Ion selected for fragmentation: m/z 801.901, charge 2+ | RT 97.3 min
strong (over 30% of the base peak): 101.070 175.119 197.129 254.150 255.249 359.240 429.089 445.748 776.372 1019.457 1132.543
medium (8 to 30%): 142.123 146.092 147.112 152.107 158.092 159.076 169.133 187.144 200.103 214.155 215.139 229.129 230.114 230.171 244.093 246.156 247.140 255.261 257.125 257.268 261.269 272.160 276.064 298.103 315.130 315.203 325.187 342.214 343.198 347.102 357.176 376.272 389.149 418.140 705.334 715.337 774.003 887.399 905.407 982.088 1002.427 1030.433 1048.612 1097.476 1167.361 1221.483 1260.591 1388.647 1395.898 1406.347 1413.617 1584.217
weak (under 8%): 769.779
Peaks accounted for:
  101.070 immonium Q
  158.092 y1-NH3
  159.076 internal TG
  175.119 y1
  187.144 a2
  197.129 b2-H2O
  200.103 internal AQ
  215.139 b2
  229.129 y2-NH3
  230.114 internal TGA
  244.093 internal NE
  246.156 y2
  254.150 b3-H2O
  257.125 internal GAQ
  272.160 b3
  276.064 internal C(cam)D
  315.130 internal NEA
  315.203 a4
  325.187 b4-H2O
  342.214 y3-NH3
  343.198 b4
  347.102 internal AC(cam)D
  357.176 internal INE
  359.240 y3
  389.149 internal C(cam)DL
  418.140 internal AAC(cam)D
  705.334 y6
  776.372 y7
  887.399 y8-H2O
  905.407 y8
  1002.427 y9-NH3
  1019.457 y9
  1132.543 y10
  1260.591 y11
  1388.647 y13
Assignment: LTGAQINEAAC(cam)DLAR [0.99]
PTMs: carbamidomethylation on C11 | Calculated monoisotopic mass: 1601.7832 Da | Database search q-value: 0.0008

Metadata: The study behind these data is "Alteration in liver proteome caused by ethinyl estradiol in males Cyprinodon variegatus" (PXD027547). Species: Cyprinodon variegatus. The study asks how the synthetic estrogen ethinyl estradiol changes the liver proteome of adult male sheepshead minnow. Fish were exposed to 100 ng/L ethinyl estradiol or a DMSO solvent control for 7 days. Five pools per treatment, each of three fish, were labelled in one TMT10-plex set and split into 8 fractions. Experimental condition: run type: fraction series; material: liver; sex: male; TMT mix: 5 ethinyl estradiol 100 ng/L pools and 5 solvent control (DMSO) pools; time: 7 days exposure. Peptides were produced with trypsin as the protease. Source instrument: LTQ Orbitrap Elite.